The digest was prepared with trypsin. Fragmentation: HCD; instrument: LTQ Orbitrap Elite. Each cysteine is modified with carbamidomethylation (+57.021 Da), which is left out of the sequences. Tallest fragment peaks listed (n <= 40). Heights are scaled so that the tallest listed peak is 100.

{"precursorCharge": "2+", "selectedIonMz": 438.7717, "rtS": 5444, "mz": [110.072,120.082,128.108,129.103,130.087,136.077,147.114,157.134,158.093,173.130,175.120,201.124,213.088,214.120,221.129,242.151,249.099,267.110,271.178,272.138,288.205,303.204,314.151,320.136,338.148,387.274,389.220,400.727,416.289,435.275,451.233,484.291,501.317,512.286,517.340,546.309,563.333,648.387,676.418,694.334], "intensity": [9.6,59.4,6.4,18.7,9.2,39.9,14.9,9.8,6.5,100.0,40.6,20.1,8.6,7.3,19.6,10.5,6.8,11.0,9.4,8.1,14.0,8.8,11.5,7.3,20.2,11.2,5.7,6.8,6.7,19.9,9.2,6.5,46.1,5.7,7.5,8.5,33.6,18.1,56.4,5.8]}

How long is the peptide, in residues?
Number of residues: 7.

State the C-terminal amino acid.
R, that is, arginine.

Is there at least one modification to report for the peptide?
Nope.

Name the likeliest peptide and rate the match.
SIIQFIR
Reliability: almost certain
Lower-ranked matches: nothing close

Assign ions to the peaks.
ion	m/z
y1	175.120
y2	288.205
y3	435.275
y4	563.333
y5	676.418
b2	201.124
y1-NH3	158.093
y2-NH3	271.178
y4-NH3	546.309
a2	173.130
IQ internal	242.151
IQF internal	389.220
imm(F)	120.082

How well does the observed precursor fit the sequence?
Taking 438.7687 as the calculated m/z, the error equals +6.8 ppm.

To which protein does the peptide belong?
Eukaryotic translation initiation factor 2 subunit gamma (GCD11, Q5AGF6), residues 271 to 277.

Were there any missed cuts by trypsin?
No site was missed.